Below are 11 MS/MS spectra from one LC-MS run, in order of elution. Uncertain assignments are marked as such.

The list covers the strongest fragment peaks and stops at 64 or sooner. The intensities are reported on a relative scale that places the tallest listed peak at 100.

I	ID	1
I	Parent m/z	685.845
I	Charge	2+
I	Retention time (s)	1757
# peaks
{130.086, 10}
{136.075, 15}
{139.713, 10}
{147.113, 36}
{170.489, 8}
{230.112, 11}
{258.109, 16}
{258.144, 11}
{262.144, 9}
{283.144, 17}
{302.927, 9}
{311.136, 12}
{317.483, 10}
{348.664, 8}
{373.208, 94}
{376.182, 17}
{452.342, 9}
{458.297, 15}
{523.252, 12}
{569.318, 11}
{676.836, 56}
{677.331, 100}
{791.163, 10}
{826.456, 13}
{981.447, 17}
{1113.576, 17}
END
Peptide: QEATDEKPVPEK [good, 90%]
Mods: none
Monoisotopic mass: 1369.6725 Da
Share of listed intensity explained: 73%
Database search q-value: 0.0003
Observed mass: 1369.675 Da
Order taken from the database: Q1-E2, A3-D5, E6-K7, P8-V9, P10-E11
Interpreted peaks:
y1+ 147.113
y3+ 373.208
y5+ 569.318
y7+ 826.456
y10+ 1113.576
b2+ 258.109
y1-NH3+ 130.086
y2-H2O+ 258.144
b3-H2O+ 311.136
b9-NH3+ 981.447
a2+ 230.112
precursor-H2O++ 676.836
precursor-NH3++ 677.331

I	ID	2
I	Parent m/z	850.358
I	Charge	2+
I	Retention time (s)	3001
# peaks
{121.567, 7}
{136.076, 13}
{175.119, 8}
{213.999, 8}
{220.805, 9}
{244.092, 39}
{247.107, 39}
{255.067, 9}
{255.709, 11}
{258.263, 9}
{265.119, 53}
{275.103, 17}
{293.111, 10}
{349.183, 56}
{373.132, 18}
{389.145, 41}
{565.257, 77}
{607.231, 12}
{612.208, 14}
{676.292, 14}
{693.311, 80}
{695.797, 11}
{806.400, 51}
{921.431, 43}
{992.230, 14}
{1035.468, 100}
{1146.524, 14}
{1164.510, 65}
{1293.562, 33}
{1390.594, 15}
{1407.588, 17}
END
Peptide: EYNEENDIQSESSR [firm, 99%]
Mods: none
Monoisotopic mass: 1698.6969 Da
Share of listed intensity explained: 82%
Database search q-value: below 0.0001
Observed mass: 1698.701 Da
Order taken from the database: E1-Y2, S10-E11
Interpreted peaks:
y1+ 175.119
y3+ 349.183
y5+ 565.257
y6+ 693.311
y7+ 806.400
y8+ 921.431
y9+ 1035.468
y10+ 1164.510
y11+ 1293.562
y12+ 1407.588
b2+ 293.111
y6-NH3+ 676.292
y12-NH3++ 695.797
b2-H2O+ 275.103
b3-H2O+ 389.145
a2+ 265.119
NE internal 244.092
NEE internal 373.132
imm. Y 136.076

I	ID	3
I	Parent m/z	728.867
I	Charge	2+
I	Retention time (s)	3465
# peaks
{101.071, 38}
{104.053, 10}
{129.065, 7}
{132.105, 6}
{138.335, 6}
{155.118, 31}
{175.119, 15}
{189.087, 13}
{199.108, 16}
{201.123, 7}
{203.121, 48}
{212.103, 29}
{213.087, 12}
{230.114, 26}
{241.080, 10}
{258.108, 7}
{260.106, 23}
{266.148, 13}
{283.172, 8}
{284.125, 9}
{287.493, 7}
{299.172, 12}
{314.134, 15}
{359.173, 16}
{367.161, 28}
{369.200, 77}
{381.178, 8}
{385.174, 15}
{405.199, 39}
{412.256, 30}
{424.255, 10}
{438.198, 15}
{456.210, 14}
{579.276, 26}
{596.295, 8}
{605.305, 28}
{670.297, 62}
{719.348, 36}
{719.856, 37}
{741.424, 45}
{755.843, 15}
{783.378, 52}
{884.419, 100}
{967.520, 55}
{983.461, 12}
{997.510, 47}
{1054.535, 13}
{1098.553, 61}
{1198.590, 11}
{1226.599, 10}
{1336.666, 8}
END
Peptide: VMQTLTLGEDHGR [firm, 99%]
Mods: none
Monoisotopic mass: 1455.7140 Da
Share of listed intensity explained: 54%
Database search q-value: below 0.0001
Observed mass: 1455.719 Da
Order taken from the database: V1-M2, G8-D10, H11-G12
Interpreted peaks:
y1+ 175.119
y3+ 369.200
y6+ 670.297
y7+ 783.378
y8+ 884.419
y9+ 997.510
y10+ 1098.553
y11+ 1226.599
b3+ 359.173
y11-NH3++ 605.305
a2+ 203.121
precursor-H2O++ 719.856
QT-H2O internal 212.103
QT internal 230.114
MQ internal 260.106
imm. Q 101.071
imm. M 104.053

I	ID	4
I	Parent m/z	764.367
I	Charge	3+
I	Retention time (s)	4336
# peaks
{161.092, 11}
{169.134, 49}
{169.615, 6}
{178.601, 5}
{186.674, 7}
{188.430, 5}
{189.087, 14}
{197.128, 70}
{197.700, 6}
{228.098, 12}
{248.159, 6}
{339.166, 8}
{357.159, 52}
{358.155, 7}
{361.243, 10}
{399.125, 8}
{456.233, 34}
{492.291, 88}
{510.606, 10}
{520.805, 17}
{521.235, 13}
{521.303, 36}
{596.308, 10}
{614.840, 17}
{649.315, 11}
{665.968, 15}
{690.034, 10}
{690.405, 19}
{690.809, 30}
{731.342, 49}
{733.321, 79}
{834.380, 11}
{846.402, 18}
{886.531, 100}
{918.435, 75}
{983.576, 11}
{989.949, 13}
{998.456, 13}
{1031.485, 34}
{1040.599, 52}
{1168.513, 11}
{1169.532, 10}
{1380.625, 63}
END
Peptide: VPVC(+57.02)PASTVPDHGQLPDDC(+57.02)VK [good, 90%]
Mods: carbamidomethylation on C4 and carbamidomethylation on C19
Monoisotopic mass: 2290.0722 Da
Share of listed intensity explained: 58%
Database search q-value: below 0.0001
Observed mass: 2290.079 Da
Order taken from the database: V1-P2, P5-A6, S7-V9, P10-H12, G13-Q14, P16-D17, D18-K21
Interpreted peaks:
y4+ 521.235
y6+ 733.321
y7+ 846.402
y9+ 1031.485
y12+ 1380.625
y12++ 690.809
y15++ 834.380
y17++ 918.435
y18++ 998.456
y18+++ 665.968
b2+ 197.128
b4+ 456.233
y6-H2O++ 358.155
y13-H2O++ 731.342
y18-NH3++ 989.949
a2+ 169.134
ST-CO internal 161.092
ST internal 189.087
PVC(+57.02) internal 357.159

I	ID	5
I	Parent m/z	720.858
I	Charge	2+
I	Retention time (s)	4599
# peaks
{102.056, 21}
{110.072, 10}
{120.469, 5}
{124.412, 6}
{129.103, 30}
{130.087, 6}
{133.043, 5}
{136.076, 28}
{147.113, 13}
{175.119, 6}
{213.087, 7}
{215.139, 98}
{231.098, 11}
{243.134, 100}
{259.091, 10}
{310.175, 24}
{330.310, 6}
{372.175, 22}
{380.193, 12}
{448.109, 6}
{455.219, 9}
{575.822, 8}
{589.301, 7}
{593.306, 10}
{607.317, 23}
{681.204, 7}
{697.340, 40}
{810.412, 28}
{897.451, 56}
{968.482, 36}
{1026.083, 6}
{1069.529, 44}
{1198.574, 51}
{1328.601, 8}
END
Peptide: IEETASLC(+57.02)NIYK [firm, 99%]
Mods: carbamidomethylation on C8
Monoisotopic mass: 1439.6966 Da
Share of listed intensity explained: 84%
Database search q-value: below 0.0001
Observed mass: 1439.701 Da
Order taken from the database: I1-E2, C8-I10
Interpreted peaks:
y1+ 147.113
y2+ 310.175
y5+ 697.340
y6+ 810.412
y7+ 897.451
y8+ 968.482
y9+ 1069.529
y10+ 1198.574
b2+ 243.134
b3+ 372.175
y1-H2O+ 129.103
y1-NH3+ 130.087
b4-H2O+ 455.219
a2+ 215.139
ET-H2O internal 213.087
ET internal 231.098
EE internal 259.091
imm. E 102.056
imm. C(cam) 133.043
imm. Y 136.076

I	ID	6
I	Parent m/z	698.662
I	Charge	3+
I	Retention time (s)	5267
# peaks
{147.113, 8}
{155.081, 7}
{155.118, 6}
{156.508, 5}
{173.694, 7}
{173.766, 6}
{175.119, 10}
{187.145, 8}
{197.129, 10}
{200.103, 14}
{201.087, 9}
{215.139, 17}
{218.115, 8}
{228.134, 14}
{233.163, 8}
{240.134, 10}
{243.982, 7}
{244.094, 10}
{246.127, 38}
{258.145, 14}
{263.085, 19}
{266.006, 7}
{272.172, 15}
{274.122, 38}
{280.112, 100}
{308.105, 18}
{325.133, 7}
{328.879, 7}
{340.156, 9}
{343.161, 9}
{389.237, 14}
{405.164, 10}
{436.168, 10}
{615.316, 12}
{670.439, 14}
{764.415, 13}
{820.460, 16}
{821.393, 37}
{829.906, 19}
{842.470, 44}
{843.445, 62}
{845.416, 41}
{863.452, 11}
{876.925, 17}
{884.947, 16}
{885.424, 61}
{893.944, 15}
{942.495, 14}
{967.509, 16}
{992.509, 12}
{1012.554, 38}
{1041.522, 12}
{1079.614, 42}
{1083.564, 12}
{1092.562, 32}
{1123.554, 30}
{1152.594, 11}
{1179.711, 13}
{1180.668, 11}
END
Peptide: C(+57.02)FQQATEHSELTC(+57.02)LLEK [good, 90%]
Mods: carbamidomethylation on C1 and carbamidomethylation on C13
Monoisotopic mass: 2092.9558 Da
Share of listed intensity explained: 32%
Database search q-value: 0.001
Observed mass: 2092.964 Da
Order taken from the database: C1-F2, Q4-E7, S9-L14, L15-E16
Interpreted peaks:
y1+ 147.113
y3+ 389.237
y9+ 1092.562
y10++ 615.316
y14++ 829.906
y15++ 893.944
b2+ 308.105
b3+ 436.168
y2-H2O+ 258.145
y14-NH3++ 821.393
y15-H2O++ 884.947
y15-NH3++ 885.424
a2+ 280.112

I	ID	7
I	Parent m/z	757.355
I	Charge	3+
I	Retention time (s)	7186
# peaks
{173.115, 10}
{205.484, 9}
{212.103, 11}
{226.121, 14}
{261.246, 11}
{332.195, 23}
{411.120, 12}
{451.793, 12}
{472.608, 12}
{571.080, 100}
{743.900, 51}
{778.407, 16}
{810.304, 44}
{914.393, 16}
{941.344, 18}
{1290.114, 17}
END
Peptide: LAFLPPDPTYTLMC(+57.02)DESGSR [tentative, 60%]
Observed mass: 2269.043 Da
Interpreted peaks:
y7+ 810.304
y8+ 941.344
b3+ 332.195

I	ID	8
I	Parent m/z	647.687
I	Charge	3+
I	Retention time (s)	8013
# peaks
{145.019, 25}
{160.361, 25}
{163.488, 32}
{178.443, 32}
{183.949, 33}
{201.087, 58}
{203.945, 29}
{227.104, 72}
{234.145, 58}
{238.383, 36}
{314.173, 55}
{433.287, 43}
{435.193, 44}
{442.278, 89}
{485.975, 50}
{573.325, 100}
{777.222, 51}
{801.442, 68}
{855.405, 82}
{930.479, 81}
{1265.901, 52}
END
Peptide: EAIILETLQEDLPEISK [good, 90%]
Mods: none
Monoisotopic mass: 1940.0354 Da
Share of listed intensity explained: 38%
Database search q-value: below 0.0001
Observed mass: 1940.039 Da
Order taken from the database: E1-A2, I4-Q9, D11-L12, P13-I15, S16-K17
Interpreted peaks:
y2+ 234.145
y5+ 573.325
y7+ 801.442
y8+ 930.479
b2+ 201.087
b3+ 314.173

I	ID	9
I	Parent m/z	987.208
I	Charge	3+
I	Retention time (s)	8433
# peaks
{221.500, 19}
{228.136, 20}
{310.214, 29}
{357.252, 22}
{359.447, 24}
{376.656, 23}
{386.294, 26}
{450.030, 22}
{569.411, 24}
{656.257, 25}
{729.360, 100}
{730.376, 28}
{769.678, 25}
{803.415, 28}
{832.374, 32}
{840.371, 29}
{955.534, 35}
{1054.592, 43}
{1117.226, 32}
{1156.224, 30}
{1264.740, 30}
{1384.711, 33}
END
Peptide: LEAPVLVAAPHSTFFDPIVLLPC(+57.02)DLPK [tentative, 60%]
Observed mass: 2958.602 Da
Interpreted peaks:
y3+ 357.252
y6+ 729.360
y8+ 955.534
y9+ 1054.592
y11+ 1264.740
PVL internal 310.214

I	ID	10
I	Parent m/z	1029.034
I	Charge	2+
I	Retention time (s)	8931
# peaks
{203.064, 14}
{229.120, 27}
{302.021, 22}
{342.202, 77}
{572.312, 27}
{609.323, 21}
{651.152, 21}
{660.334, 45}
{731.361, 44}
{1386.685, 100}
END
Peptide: DILMVVGNEIIEAPMAWR [good, 90%]
Mods: none
Monoisotopic mass: 2056.0486 Da
Share of listed intensity explained: 80%
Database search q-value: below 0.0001
Observed mass: 2056.053 Da
Order taken from the database: D1-I2, M4-V5, G7-E12, P14-R18
Interpreted peaks:
y5+ 660.334
y6+ 731.361
y12+ 1386.685
b2+ 229.120
b3+ 342.202
b5+ 572.312

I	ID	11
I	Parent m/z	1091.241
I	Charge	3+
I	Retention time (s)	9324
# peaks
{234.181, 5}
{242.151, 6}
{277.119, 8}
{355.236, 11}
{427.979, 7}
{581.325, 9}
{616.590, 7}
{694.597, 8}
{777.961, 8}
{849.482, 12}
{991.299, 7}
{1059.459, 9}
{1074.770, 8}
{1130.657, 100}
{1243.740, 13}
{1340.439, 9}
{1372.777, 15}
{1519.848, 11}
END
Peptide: QLLPEPTTAGNQEMELFELPAIYEIGIVR [good, 90%]
Mods: none
Monoisotopic mass: 3270.6846 Da
Share of listed intensity explained: 73%
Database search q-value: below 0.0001
Observed mass: 3270.701 Da
Order taken from the database: Q1-L2, P4-E5, P6-L16, P20-I22, Y23-R29
Interpreted peaks:
y7+ 849.482
y10+ 1130.657
y11+ 1243.740
y12+ 1372.777
y13+ 1519.848
b2+ 242.151
b3+ 355.236
b5+ 581.325
FE internal 277.119

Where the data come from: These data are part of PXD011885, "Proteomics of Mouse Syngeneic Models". Origin (species): Mus musculus. Experimental condition: strain: LLCsr; tumor type: lung cancer; extract: membrane-enriched fraction. The protein sample was treated with trypsin for digestion. Which instrument and fragmentation? Q Exactive and HCD.